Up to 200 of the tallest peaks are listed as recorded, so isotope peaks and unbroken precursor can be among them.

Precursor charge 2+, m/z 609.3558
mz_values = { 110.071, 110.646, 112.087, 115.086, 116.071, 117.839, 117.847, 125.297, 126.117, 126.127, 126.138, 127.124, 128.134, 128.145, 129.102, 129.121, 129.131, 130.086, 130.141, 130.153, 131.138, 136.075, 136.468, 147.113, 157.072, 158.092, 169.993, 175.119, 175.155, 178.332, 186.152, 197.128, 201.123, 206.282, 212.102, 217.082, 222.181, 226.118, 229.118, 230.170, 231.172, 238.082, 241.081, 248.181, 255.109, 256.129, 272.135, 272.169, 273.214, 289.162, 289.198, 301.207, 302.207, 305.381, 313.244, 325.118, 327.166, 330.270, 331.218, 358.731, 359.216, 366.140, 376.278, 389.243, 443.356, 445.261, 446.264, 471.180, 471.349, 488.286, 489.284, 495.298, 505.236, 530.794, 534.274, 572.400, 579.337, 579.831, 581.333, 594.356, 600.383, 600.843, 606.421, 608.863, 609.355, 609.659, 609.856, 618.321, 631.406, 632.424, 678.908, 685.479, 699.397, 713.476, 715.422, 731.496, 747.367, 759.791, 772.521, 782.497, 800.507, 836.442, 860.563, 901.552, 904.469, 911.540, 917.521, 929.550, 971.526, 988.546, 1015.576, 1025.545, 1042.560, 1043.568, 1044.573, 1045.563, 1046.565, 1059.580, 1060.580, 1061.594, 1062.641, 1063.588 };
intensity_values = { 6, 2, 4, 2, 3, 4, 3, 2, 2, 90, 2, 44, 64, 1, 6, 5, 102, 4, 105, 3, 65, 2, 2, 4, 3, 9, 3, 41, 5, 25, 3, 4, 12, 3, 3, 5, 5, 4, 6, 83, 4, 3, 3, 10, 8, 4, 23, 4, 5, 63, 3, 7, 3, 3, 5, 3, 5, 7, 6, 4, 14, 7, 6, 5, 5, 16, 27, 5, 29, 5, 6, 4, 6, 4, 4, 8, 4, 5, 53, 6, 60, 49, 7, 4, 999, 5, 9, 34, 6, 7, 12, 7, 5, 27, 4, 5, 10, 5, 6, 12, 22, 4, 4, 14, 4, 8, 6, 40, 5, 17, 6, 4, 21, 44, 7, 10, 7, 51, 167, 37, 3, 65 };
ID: K(tmt)LELSENR
Certainty: 0.60
Not ruled out: (tmt)-KLELSENR (0.15)
Localization is not certain.
Annotated peaks (first sequence): R-NH3 immonium = 112.087, reporter = 126.117, reporter = 126.127, reporter = 127.124, reporter = 128.134, reporter = 129.131, reporter = 130.141, reporter = 131.138, y1-NH3 = 158.092, y1 = 175.119, tag ion = 230.170, tag ion 13C = 231.172, y2-NH3 = 272.135, y2 = 289.162, a1 = 330.270, a2 = 443.356, b2 = 471.349, y4 = 505.236, a3 = 572.400, precursor-NH3(2+) = 600.843, precursor(2+) = 609.355, precursor(2+) 13C = 609.856, y5 = 618.321, a4 = 685.479, b4 = 713.476, y6 = 747.367, b5-H2O = 782.497, b5 = 800.507, a6 = 901.552, b6-H2O = 911.540, b6 = 929.550

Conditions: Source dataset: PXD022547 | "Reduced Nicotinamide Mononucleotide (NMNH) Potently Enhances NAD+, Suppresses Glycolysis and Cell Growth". Organism: Homo sapiens. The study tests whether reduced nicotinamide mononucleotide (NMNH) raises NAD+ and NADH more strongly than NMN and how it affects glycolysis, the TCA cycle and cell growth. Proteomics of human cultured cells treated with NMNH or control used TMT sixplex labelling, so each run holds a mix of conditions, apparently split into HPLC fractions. The sample: material: cultured cells. The proteins underwent trypsin digestion. Acquired on Orbitrap Fusion Lumos with HCD.